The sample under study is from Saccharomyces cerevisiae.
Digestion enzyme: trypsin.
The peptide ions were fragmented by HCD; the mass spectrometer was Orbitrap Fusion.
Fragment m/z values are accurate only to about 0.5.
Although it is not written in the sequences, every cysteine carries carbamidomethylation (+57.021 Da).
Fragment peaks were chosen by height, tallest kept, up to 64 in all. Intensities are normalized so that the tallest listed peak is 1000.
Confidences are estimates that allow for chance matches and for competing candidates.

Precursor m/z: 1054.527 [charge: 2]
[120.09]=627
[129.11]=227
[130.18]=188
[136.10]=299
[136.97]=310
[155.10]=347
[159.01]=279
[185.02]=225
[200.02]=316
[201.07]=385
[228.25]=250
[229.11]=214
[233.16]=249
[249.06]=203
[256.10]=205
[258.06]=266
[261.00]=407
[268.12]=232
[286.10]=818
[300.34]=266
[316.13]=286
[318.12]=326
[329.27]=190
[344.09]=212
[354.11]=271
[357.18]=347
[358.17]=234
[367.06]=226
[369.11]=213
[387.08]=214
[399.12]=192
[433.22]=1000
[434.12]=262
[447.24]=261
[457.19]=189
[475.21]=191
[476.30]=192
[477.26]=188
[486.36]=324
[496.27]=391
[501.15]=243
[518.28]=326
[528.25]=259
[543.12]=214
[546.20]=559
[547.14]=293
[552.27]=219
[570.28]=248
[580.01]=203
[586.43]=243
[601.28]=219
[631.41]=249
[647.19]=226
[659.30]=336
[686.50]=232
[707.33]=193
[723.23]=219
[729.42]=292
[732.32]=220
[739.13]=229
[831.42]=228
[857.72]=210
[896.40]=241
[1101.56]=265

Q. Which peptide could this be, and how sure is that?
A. DGIFLITSCNFTQDELVK[+8.0142]
Confidence in the match: 0.99

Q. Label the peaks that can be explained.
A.
mz,ion
120.09,immonium F
155.10,y1
258.06,a3
268.12,b3-H2O
286.10,b3
433.22,b4
434.12,b4 iso1
496.27,y4
518.28,a5
528.25,b5-H2O
546.20,b5
631.41,y10²⁺ or a6
659.30,b6
732.32,a7
1101.56,y9

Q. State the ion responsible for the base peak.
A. m/z 433.22, ion b4, the first 4 residues (DGIF), charge 1+.